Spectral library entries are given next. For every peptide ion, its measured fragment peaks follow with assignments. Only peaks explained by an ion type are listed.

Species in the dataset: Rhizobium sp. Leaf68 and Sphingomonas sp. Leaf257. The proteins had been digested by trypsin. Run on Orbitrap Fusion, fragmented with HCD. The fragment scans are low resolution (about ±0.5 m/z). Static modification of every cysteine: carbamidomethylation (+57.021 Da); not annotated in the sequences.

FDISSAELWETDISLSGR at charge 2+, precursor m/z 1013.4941
747.48 [100] [y7]
750.36 [98] [b7]
848.47 [75] [y8]
263.13 [74] [b2]
977.71 [65] [y9]
432.26 [62] [y4]
319.09 [56] [y3]
519.24 [55] [y5]
175.06 [54] [y1]
632.38 [46] [y6]
376.16 [41] [b3]
235.15 [40] [a2]
232.18 [34] [y2]
621.28 [32] [b6]
Reliability: very high, 99%